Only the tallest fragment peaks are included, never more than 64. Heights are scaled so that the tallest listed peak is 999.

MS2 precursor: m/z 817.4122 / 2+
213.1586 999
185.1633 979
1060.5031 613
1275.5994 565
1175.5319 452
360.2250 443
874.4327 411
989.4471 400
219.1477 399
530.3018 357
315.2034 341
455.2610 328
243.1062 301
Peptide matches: {"VLFVDADETNGNLAR": "99%"}
PTMs: none
Chemical formula: C70H112N20O25
Theoretical neutral mass: 1632.8107 Da
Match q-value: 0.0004
Neutral mass: 1632.810 Da
Ions assigned:
213.1586 999 b2
185.1633 979 a2
1060.5031 613 y10
1275.5994 565 b12
1175.5319 452 y11
360.2250 443 b3
874.4327 411 y8
989.4471 400 y9
219.1477 399 ?
530.3018 357 y5
315.2034 341 ?
455.2610 328 ?
243.1062 301 ?

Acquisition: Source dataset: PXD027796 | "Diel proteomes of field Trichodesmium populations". Field populations of the nitrogen-fixing cyanobacterium Trichodesmium were sampled over a diel cycle in the subtropical Atlantic to follow day-night oscillations of the proteome. Colonies were collected in biological triplicate at several time points, and the study asks how photosynthesis and nitrogen fixation can occur together during the day. Protein digestion was performed with trypsin. Measurements were performed with Q Exactive HF as the instrument.